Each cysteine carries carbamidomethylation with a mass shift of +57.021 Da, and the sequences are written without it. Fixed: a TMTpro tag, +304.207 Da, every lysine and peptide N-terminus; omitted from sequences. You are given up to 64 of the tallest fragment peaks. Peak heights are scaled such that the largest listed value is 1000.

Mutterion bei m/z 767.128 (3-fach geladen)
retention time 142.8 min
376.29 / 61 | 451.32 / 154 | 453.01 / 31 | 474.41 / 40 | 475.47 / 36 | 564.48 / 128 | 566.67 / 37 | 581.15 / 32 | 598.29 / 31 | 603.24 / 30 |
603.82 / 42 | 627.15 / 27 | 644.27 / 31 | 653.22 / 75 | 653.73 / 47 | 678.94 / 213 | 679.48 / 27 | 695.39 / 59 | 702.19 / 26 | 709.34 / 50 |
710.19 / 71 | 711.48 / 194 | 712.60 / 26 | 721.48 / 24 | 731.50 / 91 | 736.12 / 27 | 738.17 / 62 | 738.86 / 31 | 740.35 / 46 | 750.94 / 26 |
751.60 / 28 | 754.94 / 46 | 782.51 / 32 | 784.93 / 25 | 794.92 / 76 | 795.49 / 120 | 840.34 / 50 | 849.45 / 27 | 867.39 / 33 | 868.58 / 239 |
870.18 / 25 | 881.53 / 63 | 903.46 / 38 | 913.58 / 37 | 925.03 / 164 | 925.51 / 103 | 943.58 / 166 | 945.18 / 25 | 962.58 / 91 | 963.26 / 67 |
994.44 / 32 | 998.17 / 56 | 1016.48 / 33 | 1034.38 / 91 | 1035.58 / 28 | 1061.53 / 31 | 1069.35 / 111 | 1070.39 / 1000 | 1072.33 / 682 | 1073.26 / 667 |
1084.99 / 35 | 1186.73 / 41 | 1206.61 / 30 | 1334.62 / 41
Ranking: no reliable match

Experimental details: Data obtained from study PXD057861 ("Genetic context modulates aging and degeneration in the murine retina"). Species: Mus musculus. Conditions of this sample: material: retina; mixed conditions: nine mouse strains at 4, 12 and 18 months, both sexes, plus pooled carrier channel. The proteins were cleaved with trypsin. Run on Orbitrap Eclipse, fragmented with CID. Fragment tolerance: 0.5 m/z.